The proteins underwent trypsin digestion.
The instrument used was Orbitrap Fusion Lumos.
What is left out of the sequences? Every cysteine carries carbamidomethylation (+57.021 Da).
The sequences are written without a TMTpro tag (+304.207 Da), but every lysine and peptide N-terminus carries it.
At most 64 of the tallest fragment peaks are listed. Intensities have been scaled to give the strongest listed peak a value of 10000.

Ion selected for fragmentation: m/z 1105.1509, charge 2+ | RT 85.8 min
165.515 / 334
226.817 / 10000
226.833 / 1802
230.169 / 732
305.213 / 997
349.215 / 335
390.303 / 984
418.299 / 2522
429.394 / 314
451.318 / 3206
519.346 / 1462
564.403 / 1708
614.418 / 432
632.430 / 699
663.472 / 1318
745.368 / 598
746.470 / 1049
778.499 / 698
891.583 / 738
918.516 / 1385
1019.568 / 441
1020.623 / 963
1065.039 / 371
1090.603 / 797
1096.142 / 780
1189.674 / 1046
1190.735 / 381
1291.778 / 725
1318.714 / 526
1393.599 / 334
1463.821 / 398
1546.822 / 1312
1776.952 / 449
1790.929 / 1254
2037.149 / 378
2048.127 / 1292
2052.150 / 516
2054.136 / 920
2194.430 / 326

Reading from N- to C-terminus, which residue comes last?
Lysine (K)

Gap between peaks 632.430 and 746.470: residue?
The gap is 114.040, which matches asparagine (N), residue mass 114.043.

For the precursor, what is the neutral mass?
Multiplying (m/z − 1.00728) by 2 gives a neutral mass of 2208.287 Da.

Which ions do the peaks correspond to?
- 305.213: intact tag
- 390.303: a1
- 418.299: b1
- 451.318: y1
- 519.346: b2
- 564.403: y2
- 614.418: b3-H2O
- 632.430: b3
- 663.472: y3
- 746.470: b4
- 778.499: y4
- 891.583: y5
- 918.516: b6
- 1019.568: b7
- 1020.623: y6
- 1090.603: b8
- 1096.142: precursor-H2O++
- 1189.674: b9
- 1190.735: y8
- 1291.778: y9
- 1318.714: b10
- 1463.821: y11
- 1546.822: b12

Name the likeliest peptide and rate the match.
LTLNGDTAVELDVLK (0.99)

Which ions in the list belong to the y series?
y1, y2, y3, y4, y5, y6, y8, y9 and y11.

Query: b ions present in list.
b1, b2, b3, b4, b6, b7, b8, b9, b10 and b12.